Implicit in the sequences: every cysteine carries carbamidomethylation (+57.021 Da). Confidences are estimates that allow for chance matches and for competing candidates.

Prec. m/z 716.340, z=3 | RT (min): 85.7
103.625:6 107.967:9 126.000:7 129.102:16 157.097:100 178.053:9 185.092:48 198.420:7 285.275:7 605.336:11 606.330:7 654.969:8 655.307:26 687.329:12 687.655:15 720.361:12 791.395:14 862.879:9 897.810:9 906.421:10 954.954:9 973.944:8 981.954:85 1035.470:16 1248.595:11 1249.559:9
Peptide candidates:
1) SPPFDNQLNVEDADSTKNR, 90%
PTMs: none | Formula: C89H139N27O35 | Share of listed intensity explained: 66% | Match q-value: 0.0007 | Protein's organism: Mus musculus | Measured neutral mass: 2145.998 Da
What each peak is: {"157.10": "a(2)+", "185.09": "b(2)+", "605.34": "y(5)+", "687.33": "y(18)+++", "720.36": "y(6)+", "791.40": "y(7)+", "906.42": "y(8)+", "981.95": "y(17)++", "1035.47": "y(9)+", "1248.60": "y(11)+"}

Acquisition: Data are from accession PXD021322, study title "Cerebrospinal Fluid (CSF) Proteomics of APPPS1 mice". Sample source (organism): Mus musculus. Sample details: material: cerebrospinal fluid; time: adult. Protease used: trypsin. The mass spectrometer used was Q Exactive, with HCD as the fragmentation method.